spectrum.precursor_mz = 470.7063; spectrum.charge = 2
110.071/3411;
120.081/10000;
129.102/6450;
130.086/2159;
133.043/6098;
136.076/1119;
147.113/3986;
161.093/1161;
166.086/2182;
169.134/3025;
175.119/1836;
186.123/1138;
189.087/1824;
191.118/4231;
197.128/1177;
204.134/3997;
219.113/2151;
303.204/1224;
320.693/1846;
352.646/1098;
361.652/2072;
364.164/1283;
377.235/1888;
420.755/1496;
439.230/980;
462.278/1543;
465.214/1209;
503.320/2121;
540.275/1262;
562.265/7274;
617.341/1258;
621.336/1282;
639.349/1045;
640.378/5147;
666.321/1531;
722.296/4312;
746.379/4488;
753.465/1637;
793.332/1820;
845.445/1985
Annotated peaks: [(120.08, "immonium F"), (129.10, "y1-H2O"), (130.09, "y1-NH3"), (133.04, "immonium C(cam)"), (147.11, "y1"), (186.12, "y2-H2O"), (191.12, "a2"), (204.13, "y2"), (219.11, "b2"), (352.65, "y6-H2O(2+)"), (361.65, "y6(2+)"), (364.16, "y3"), (465.21, "y4"), (562.27, "y5"), (722.30, "y6"), (793.33, "y7")]
Leading candidate: FAC(+57.02)PTC(+57.02)GK (confidence 99%)
Calculated mass: 939.3943 Da; Error: +4.0 ppm; Bond coverage: 7 of 7; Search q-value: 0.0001; Order taken from the database: none

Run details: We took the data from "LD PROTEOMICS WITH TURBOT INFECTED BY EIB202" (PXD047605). The sample originates from Scophthalmus maximus. Conditions of this sample: material: liver lipid droplets; time: 48 hours post-injection; treatment: PBS injection (control). Cleavage enzyme: trypsin. Which instrument and fragmentation? Q Exactive HF and HCD.